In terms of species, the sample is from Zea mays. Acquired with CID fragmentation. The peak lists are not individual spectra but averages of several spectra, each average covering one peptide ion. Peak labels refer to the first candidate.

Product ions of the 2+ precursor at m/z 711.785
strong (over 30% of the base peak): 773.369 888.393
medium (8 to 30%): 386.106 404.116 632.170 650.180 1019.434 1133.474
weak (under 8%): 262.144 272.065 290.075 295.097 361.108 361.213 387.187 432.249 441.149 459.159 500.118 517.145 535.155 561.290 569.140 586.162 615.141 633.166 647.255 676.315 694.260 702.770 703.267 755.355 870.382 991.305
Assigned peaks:
262.144 → y2
361.213 → y3
432.249 → y4
561.290 → y5
676.315 → y6
773.369 → y7
387.187 → y7^2
888.393 → y8
1019.434 → y9
1133.474 → y10
647.255 → y11^2
290.075 → b2
404.116 → b3
535.155 → b4
650.180 → b5
991.305 → b8
755.355 → y7-H2O
870.382 → y8-H2O
272.065 → b2-H2O
386.106 → b3-H2O
517.145 → b4-H2O
632.170 → b5-H2O
702.770 → precursor-H2O^2
703.267 → precursor-NH3^2
361.108 → internal NMD
633.166 → b5-H2O isotope
Candidate sequences: {"EC[+57.0215]NMDPDEAVSR": "99%"}
Modified residues: carbamidomethylation on C2
Calculated monoisotopic mass: 1421.5551 Da
Cleavages seen: 10 of 11